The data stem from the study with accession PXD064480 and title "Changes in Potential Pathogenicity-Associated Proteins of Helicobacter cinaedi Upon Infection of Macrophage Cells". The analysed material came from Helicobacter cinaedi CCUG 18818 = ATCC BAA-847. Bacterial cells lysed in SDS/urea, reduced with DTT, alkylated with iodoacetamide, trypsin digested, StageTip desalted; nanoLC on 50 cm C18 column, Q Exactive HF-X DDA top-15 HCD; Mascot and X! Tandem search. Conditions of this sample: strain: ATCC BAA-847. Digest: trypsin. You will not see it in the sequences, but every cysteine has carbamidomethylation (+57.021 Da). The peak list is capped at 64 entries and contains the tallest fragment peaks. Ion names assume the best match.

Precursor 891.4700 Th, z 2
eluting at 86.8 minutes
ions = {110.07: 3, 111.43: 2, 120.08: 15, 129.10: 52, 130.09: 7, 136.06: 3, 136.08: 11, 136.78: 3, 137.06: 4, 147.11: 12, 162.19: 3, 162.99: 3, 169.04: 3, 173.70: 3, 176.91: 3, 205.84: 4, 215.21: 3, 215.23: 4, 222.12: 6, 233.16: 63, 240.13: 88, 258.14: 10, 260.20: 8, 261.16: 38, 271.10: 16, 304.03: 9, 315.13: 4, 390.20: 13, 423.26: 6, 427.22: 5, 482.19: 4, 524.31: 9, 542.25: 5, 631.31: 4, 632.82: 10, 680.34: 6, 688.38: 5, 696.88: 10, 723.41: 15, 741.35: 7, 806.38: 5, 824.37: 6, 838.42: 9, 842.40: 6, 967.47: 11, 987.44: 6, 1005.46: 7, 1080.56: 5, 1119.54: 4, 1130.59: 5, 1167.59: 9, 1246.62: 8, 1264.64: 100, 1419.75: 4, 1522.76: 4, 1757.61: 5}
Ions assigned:
147.11: y1
260.20: y2
423.26: y3
524.31: y4
723.41: y6
838.42: y7
967.47: y8
1080.56: y9
1167.59: y10
1264.64: y11
632.82: y11++
696.88: y12++
261.16: b2
390.20: b3
1130.59: b10
680.34: b12++
1522.76: b13
129.10: y1-H2O
130.09: y1-NH3
1246.62: y11-H2O
233.16: a2
240.13: int(EK-H2O)
258.14: int(EK)
315.13: int(DAQ)
542.25: int(PSLED)
120.08: immonium F
136.08: immonium Y
Sequences that fit:
- FIEKPSLEDAQTYLK (0.99)
Chemical formula: C82H128N18O26; Monoisotopic mass: 1780.9247 Da; Backbone bonds with an ion: 13 of 14; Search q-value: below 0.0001; Neutral mass: 1780.925 Da; Order not shown by the fragments: F1-I2